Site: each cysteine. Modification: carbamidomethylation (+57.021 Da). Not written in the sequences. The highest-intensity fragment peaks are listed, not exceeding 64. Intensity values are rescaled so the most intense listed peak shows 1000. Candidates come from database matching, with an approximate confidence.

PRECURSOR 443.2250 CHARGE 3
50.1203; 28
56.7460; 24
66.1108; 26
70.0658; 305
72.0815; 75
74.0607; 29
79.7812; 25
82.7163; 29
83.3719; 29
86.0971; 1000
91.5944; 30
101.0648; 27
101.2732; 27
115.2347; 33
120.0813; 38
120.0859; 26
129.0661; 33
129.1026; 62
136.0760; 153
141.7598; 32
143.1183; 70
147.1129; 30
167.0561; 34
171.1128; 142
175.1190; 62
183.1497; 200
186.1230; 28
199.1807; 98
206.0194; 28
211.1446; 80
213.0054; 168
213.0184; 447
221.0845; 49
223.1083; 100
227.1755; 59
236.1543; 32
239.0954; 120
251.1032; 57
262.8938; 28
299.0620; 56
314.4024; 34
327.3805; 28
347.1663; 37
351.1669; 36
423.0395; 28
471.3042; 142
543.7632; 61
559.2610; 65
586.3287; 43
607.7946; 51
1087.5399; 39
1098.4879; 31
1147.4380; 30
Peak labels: 86.0971 [immonium L/I], 70.0658 [immonium P], 136.0760 [immonium Y], 471.3042 [y4], 171.1128 [b2], 223.1083 [int SY-CO], 143.1183 [a2], 175.1190 [y1], 543.7632 [y9++], 251.1032 [int SY], 607.7946 [y11++], 586.3287 [y5], 129.0661 [int GA], 236.1543 [y4++]
Proposed peptide: LGASYSYDPAKR
Posterior probability: 98%
Formula: C59H90N16O19
Calculated monoisotopic mass: 1326.6568 Da
Precursor mass error: -2.7 ppm
Protein match: chitinase (CNAG_03412, J9VT91)
Location: 365-376
Observed mass: 1326.653 Da
Order not shown by the fragments: S4-Y7, P9-K11

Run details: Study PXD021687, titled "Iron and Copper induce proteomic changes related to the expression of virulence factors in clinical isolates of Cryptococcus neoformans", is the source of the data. The sample was taken from Cryptococcus neoformans VNI. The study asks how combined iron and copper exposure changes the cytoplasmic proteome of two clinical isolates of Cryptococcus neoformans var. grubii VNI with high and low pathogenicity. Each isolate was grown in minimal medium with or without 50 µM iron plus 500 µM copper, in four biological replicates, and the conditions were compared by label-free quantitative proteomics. Protease for the digest: trypsin. The measurements were made on Q Exactive HF.